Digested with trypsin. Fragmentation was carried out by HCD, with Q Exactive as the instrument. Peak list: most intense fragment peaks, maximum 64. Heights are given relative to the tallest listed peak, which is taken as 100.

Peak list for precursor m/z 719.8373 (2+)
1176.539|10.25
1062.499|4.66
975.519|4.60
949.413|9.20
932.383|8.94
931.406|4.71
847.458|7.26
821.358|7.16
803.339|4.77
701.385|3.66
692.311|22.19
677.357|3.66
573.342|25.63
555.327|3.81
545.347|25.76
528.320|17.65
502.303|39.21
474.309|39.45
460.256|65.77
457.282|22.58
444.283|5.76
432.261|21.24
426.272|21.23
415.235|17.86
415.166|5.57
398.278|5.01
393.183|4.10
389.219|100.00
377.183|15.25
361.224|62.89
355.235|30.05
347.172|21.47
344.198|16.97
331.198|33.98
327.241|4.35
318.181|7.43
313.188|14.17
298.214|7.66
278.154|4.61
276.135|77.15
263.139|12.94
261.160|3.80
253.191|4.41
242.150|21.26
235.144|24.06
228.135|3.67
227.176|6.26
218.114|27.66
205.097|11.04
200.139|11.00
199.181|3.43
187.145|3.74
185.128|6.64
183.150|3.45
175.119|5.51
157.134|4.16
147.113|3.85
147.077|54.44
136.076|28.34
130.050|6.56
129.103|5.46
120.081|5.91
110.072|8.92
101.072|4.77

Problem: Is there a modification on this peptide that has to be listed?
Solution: No, none.

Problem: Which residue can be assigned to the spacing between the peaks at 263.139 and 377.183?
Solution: Delta = 114.044; match: asparagine (N) (residue mass 114.043).

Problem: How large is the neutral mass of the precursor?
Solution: 1437.660 Da. Working: subtract the proton mass 1.00728 from the m/z, then multiply by 2.

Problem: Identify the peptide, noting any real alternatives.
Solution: YVNIQEPAMDMK (99%)

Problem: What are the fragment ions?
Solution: {"Q immonium": 101.072, "y1-H2O": 129.103, "Y immonium": 136.076, "y1": 147.113, "a2": 235.144, "b2": 263.139, "y2": 278.154, "b3": 377.183, "y3": 393.183, "y6": 692.311, "y7-H2O": 803.339, "y7": 821.358, "y8-H2O": 931.406, "y8-NH3": 932.383, "y8": 949.413, "y9": 1062.499, "y10": 1176.539}